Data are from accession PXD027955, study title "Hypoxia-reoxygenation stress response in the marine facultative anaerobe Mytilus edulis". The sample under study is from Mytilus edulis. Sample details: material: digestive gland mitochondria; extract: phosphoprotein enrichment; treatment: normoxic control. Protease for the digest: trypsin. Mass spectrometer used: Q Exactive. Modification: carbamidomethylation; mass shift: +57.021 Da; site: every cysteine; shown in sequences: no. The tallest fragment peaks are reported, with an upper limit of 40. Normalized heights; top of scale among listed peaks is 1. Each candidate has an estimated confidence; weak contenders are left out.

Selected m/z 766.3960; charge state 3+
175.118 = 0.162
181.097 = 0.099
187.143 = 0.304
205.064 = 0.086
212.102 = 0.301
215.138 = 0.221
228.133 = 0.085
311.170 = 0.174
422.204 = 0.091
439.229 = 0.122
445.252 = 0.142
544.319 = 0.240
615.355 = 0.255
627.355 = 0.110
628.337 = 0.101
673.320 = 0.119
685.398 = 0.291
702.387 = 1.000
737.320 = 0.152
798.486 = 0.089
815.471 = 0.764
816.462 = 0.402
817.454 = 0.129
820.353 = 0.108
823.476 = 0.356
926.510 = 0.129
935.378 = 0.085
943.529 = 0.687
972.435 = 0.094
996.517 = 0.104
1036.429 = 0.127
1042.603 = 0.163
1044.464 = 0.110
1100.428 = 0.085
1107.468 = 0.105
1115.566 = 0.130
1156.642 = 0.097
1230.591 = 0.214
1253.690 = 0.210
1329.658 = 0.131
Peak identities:
* 175.118 = y1
* 445.252 = y4
* 544.319 = y5
* 615.355 = y6
* 702.387 = y7
* 815.471 = y8
* 943.529 = y9
* 1042.603 = y10
* 1156.642 = y11
* 1253.690 = y12
* 627.355 = y12²⁺
* 215.138 = b2
* 926.510 = y9-NH3
* 187.143 = a2
* 212.102 = int PN
* 228.133 = int VQ
* 311.170 = int PNV
* 439.229 = int PNVQ
Call: TIVENAASEEPNVQLSAVQAAR (prob. 0.99)
Monoisotopic mass: 2296.1659 Da; Error: +0.1 ppm; Backbone bonds with an ion: 11 of 21; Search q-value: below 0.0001; Order not shown by the fragments: T1-I2, V3-E10, Q19-A21